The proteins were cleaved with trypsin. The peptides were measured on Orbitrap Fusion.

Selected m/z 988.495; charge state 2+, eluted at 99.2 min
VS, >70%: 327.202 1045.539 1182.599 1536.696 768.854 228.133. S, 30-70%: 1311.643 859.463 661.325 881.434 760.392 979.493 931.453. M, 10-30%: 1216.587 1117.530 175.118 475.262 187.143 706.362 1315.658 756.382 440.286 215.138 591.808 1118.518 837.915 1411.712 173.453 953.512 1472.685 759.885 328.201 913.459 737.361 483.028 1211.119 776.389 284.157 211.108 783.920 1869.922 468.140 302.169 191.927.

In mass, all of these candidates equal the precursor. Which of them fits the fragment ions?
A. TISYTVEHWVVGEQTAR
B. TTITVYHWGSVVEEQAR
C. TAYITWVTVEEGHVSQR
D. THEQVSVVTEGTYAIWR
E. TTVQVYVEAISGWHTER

Answer: A (TISYTVEHWVVGEQTAR).

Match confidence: confident
Fragment ions:
y1 +R: 175.12
y4 +QTA: 475.26
y6 +GE: 661.33
y7 +V: 760.39
y8 +V: 859.46
y9 +W: 1045.54
y10 +H: 1182.60
y10^2: 591.81
y11 +E: 1311.64
y13^2 +TV: 756.38
y14^2 +Y: 837.92
y15^2 +S: 881.43
b2 +TI: 215.14
b3 +S: 302.17
b8: 931.45
b9 +W: 1117.53
b10 +V: 1216.59
b11 +V: 1315.66
b3-H2O: 284.16
b7-H2O: 776.39
a2: 187.14
p-H2O^2: 979.49